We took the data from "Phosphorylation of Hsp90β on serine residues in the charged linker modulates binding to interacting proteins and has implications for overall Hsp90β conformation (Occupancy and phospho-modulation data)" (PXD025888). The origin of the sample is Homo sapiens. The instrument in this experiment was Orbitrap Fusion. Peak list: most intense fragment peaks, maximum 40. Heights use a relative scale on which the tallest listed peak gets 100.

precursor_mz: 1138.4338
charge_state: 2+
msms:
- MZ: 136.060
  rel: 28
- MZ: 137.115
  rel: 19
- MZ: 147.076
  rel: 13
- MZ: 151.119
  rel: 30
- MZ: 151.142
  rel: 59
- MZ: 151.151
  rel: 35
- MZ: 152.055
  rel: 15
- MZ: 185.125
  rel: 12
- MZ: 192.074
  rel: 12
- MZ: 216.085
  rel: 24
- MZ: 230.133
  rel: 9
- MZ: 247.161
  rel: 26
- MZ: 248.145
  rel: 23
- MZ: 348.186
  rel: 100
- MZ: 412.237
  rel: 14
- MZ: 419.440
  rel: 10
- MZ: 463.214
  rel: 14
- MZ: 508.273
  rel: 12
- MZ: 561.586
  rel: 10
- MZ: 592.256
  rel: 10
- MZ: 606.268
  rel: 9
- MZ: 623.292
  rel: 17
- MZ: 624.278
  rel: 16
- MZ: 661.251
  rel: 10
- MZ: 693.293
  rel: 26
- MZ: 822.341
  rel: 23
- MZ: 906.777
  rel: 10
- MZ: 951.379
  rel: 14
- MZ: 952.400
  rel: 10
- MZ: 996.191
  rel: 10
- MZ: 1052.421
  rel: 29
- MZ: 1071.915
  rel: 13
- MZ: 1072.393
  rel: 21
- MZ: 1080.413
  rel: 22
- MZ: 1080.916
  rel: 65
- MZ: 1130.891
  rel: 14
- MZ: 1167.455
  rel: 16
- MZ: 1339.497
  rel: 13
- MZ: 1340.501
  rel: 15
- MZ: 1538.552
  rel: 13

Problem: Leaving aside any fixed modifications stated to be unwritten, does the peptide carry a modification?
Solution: Yes, the peptide carries a heavy SILAC label on K2, phosphorylation on S6 and a heavy SILAC label on R18.

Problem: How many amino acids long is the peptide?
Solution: Peptide length = 18 residues.

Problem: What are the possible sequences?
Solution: QK[+8.0142]FNDS[+79.9663]EGDDTEETEDYR[+10.0083], 99%

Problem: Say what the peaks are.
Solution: 185.125 y1 | 348.186 y2 | 463.214 y3 | 592.256 y4 | 693.293 y5 | 822.341 y6 | 951.379 y7 | 1052.421 y8 | 1167.455 y9 | 1339.497 y11 | 412.237 b3 | 661.251 y11-H2O 2+ | 247.161 b2-H2O | 248.145 b2-NH3 | 508.273 b4-H2O | 623.292 b5-H2O | 624.278 b5-NH3 | 1340.501 y11 isotope

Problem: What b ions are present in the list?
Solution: b3.

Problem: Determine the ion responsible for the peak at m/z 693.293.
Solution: For m/z 693.293, the assignment is y5: the last 5 residues (TEDYR), charge 1+.